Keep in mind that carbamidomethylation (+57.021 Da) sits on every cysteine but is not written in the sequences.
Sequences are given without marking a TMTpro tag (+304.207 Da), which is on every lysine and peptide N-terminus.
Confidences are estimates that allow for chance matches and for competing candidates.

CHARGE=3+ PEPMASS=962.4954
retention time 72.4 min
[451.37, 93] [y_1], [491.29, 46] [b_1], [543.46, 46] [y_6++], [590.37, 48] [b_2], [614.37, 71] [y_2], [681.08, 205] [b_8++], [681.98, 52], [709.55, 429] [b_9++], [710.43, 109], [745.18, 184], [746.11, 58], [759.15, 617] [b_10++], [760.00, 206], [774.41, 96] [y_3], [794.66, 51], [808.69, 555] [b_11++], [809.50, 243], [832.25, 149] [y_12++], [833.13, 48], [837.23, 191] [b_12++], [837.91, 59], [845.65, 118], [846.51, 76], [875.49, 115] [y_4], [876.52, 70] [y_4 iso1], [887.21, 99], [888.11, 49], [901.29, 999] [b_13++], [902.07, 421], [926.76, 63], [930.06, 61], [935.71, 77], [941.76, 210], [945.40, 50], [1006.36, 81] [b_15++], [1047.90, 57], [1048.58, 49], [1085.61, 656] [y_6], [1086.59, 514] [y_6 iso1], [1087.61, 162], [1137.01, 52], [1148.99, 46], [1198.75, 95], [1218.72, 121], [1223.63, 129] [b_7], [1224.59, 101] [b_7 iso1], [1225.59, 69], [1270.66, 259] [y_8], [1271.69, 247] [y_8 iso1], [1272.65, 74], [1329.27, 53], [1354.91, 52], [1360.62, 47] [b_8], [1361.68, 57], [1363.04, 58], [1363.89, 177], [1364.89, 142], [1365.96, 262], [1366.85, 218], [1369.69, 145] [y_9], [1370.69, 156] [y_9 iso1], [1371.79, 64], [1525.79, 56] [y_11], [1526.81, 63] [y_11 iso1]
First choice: WVCVDCVHGVVGQPLTCYK 0.99
PTMs: only the fixed ones; Chemical formula: C116[13C]14H203N29[15N]4O34S3; Precursor error: -1.4 ppm; Protein: DNA repair protein complementing XP-C cells (XPC, Q01831); Residues: 542-560; Neutral mass: 2884.464 Da

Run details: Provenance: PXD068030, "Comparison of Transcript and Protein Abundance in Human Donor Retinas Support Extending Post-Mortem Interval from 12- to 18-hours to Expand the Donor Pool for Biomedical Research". The analysed material came from Homo sapiens. Conditions of this sample: material: retina (macular punch inferior to fovea); mixed in multiplex: post-mortem interval 12 h and 18 h, 7 donors; fraction: high pH fraction 33% acetonitrile. The protein sample was treated with trypsin for digestion. Acquisition: CID on Orbitrap Eclipse. Expect fragment mass errors of up to 0.5 m/z.